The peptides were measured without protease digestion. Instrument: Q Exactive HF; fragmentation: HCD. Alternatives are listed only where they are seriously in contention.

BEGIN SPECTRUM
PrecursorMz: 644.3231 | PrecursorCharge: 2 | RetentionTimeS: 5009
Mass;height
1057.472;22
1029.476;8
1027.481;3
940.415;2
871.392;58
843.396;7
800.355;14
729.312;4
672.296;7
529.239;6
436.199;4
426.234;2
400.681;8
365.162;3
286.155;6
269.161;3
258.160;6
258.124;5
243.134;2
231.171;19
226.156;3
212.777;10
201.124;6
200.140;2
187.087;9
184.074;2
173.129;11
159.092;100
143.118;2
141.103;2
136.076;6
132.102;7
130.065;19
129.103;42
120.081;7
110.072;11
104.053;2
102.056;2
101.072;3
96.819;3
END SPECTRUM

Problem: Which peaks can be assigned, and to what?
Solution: y1 +L (132.102); y2 +V (231.171); b2 +RE (286.155); b6 (672.296); b7 +G (729.312); b7(2+) (365.162); b8 +A (800.355); b8(2+) (400.681); b9 +A (871.392); b9(2+) (436.199); b10 +W (1057.472); b10(2+) (529.239); a9 (843.396); a10 (1029.476); internal AW (258.124); imm(E) (102.056); imm(W) (159.092)

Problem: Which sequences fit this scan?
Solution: REAEADGAAWVL
Confidence in the match: very strong

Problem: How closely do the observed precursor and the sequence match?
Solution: Computed m/z 644.3200, giving +4.8 ppm error.